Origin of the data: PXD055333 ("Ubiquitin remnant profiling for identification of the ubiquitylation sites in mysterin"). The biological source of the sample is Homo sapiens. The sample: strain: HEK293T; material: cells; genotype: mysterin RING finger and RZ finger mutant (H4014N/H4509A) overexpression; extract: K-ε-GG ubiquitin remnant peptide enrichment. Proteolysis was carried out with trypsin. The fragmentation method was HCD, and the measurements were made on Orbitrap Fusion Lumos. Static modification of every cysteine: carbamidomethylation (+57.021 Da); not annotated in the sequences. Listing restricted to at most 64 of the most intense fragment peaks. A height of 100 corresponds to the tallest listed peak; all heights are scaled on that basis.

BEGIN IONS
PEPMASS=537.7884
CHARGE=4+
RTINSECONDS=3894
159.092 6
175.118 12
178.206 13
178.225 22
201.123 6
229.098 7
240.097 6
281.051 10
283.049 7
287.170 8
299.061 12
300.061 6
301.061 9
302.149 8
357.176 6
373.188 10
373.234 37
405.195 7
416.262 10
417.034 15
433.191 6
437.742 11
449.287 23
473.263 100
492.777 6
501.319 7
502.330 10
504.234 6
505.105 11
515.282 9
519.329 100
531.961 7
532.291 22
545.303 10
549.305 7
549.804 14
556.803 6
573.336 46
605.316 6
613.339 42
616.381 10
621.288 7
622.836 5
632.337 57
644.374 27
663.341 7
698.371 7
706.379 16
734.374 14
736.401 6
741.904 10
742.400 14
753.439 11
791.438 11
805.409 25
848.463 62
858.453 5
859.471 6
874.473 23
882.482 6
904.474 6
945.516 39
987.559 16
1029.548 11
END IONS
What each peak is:
175.118  y1
416.262  y3
545.303  y4
632.337  y5
874.473  y6
437.742  y6(2+)
987.559  y7
622.836  y9(2+)
663.341  b5
734.374  b6
805.409  b7
904.474  b8
549.305  y8-H2O(2+)
549.804  y8-NH3(2+)
706.379  a6
357.176  internal VEQ
Proposed peptide: LKEYEAAVEQLK[GG]SEQIR
Posterior probability: 0.99
Alternatives: nothing close
Modifications: a diglycine remnant of ubiquitin on K12
Calculated monoisotopic mass: 2147.1222 Da
Intensity explained: 22%
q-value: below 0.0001
Measured neutral mass: 2147.124 Da
Order taken from the database: L1-E5, E9-Q10, Q15-I16